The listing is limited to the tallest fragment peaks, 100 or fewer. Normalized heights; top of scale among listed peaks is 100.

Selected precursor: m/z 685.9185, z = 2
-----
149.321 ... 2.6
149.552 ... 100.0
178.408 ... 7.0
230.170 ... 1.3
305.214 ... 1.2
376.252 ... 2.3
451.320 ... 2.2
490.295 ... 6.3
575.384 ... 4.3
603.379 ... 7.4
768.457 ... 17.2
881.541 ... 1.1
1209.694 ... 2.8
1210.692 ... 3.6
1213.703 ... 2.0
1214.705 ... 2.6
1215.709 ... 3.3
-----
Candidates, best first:
1) [+304.2071]-ANIPGYK[+304.2071] (98%)
Modified residues: a TMTpro tag on the N-terminus and a TMTpro tag on K7; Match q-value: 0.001; From protein: Ubiquitin-like modifier-activating enzyme ATG7 (ATG7, O95352); Residues: 541-547; Protein's organism: Homo sapiens; Precursor neutral mass: 1369.822 Da; Order taken from the database: P4-Y6
Annotated peaks: whole tag = 305.214, b1 = 376.252, y1 = 451.320, b2 = 490.295, a3 = 575.384, b3 = 603.379, y4 = 768.457, y5 = 881.541

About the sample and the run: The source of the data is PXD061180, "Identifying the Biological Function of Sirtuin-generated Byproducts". The sample was prepared from Homo sapiens. Sample conditions: strain: HCT116; material: cell lysate; extract: soluble fraction after 48-58 °C heat gradient; multiplexed treatments: water control, O-acetyl-ADP-ribose, ADP-ribose, nicotinamide, NAD, AMP (1 mM each). Proteins were digested with trypsin. These are HCD spectra acquired on Orbitrap Fusion Lumos.